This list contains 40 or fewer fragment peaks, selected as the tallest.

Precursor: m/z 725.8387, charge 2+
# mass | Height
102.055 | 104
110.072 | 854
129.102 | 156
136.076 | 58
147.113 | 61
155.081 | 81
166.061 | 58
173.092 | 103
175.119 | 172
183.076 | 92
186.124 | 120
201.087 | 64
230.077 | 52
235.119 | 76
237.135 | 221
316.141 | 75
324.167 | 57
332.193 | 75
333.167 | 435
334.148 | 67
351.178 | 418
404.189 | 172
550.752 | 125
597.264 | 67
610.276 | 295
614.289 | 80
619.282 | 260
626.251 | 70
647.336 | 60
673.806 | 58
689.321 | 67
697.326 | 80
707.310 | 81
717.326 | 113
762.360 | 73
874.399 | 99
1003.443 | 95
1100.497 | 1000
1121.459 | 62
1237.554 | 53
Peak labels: 1100.497 is y10, 110.072 is imm H, 333.167 is b3-H2O, 351.178 is b3, 610.276 is y11-H2O++, 619.282 is y11++, 237.135 is internal VH, 404.189 is y3, 175.119 is y1, 550.752 is y10++, 186.124 is a2, 717.326 is parent-NH3++, 102.055 is imm E, 874.399 is y8, 1003.443 is y9, 614.289 is y5-H2O, 235.119 is internal HP, 762.360 is b7, 334.148 is b3-NH3, 689.321 is y6, 1237.554 is y11, 230.077 is internal DN
Suggested sequence: NVHPENAGLDNDR
Certainty: 0.99
Precursor mass error: +2.2 ppm
Explained intensity: 78%
Source protein: RNA exonuclease NGL2 (NGL2, Q03264)
Organism: Saccharomyces cerevisiae
Measured neutral mass: 1449.663 Da
Stretches of unproven order: N1-V2, N6-A7, G8-D10, N11-D12

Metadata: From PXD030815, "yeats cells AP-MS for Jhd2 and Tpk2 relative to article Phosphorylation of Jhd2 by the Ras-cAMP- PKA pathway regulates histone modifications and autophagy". Source species: Saccharomyces cerevisiae. Conditions of this sample: material: affinity-purified protein complexes from cell lysate; medium: YPD rich medium; time: grown to OD600 1.0; extract: anti-FLAG or IgG bead affinity purification, on-bead trypsin digest. Proteins were subjected to digestion with trypsin. The measurements used Q Exactive HF as the mass spectrometer and HCD for fragmentation.